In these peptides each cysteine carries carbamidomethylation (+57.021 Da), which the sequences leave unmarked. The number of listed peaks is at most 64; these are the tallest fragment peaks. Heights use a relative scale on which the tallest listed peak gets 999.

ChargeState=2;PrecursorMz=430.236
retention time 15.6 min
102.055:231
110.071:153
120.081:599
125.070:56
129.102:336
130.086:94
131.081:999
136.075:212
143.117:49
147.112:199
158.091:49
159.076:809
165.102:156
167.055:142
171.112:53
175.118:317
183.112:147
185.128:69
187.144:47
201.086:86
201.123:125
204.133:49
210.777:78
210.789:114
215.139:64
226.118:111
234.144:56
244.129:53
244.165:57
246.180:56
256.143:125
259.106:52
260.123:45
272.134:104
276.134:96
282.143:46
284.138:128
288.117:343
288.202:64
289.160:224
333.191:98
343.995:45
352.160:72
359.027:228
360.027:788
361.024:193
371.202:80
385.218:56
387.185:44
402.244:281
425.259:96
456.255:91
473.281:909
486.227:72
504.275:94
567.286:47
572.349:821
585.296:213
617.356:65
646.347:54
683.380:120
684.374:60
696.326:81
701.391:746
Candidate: SAEVALNR (prob. 99%)
Modifications: none
Formula: C35H62N12O13
Explained intensity: 53%
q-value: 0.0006
Precursor neutral mass: 858.457 Da
Stretches of unproven order: S1-A2
Peak identities:
102.055 → E immonium
131.081 → a2+
143.117 → VA-CO internal
158.091 → y1-NH3+
159.076 → b2+
171.112 → VA internal
175.118 → y1+
185.128 → AL internal
201.086 → AE internal
260.123 → a3+
272.134 → y2-NH3+
288.117 → b3+
289.160 → y2+
385.218 → y3-NH3+
387.185 → b4+
402.244 → y3+
456.255 → y4-NH3+
473.281 → y4+
572.349 → y5+
683.380 → y6-H2O+
701.391 → y6+

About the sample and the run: The sample analysed here came from Actinia fragacea. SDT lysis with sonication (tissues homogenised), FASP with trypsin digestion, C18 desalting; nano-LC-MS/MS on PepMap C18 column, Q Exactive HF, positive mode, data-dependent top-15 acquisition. Recorded for this sample: extract: SDT buffer protein extract, trypsin digest. Digestion enzyme: trypsin. Acquisition instrument: Q Exactive HF.